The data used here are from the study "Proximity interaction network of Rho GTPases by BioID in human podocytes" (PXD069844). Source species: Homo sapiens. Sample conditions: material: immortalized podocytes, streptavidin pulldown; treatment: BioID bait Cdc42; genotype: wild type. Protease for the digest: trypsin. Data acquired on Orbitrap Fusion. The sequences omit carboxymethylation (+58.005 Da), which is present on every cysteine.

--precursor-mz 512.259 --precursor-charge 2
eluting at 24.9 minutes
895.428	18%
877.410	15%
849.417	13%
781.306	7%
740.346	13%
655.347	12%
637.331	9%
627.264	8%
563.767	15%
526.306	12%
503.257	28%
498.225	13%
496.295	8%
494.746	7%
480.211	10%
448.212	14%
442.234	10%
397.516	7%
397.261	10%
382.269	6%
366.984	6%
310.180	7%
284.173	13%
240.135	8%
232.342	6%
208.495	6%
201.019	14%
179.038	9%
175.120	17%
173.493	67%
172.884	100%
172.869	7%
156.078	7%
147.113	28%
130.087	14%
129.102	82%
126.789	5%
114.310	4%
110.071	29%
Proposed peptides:
- [Gln->pyro-Glu]-QEKEELHK 0.99
Elemental formula: C44H70N12O16 | Bond coverage: 5 of 7 | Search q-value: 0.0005 | Protein's organism: Homo sapiens | Neutral mass: 1022.503 Da
Peak labels:
895.428	18% "unknown"
877.410	15% "b7"
849.417	13% "a7"
781.306	7% "unknown"
740.346	13% "b6"
655.347	12% "y5"
637.331	9% "y5-H2O"
627.264	8% "b5"
563.767	15% "unknown"
526.306	12% "y4"
503.257	28% "precursor-H2O++"
498.225	13% "b4"
496.295	8% "unknown"
494.746	7% "unknown"
480.211	10% "b4-H2O"
448.212	14% "unknown"
442.234	10% "unknown"
397.516	7% "unknown"
397.261	10% "y3"
382.269	6% "unknown"
366.984	6% "unknown"
310.180	7% "unknown"
284.173	13% "y2"
240.135	8% "unknown"
232.342	6% "unknown"
208.495	6% "unknown"
201.019	14% "unknown"
179.038	9% "unknown"
175.120	17% "unknown"
173.493	67% "unknown"
172.884	100% "unknown"
172.869	7% "unknown"
156.078	7% "unknown"
147.113	28% "y1"
130.087	14% "y1-NH3"
129.102	82% "y1-H2O"
126.789	5% "unknown"
114.310	4% "unknown"
110.071	29% "imm H"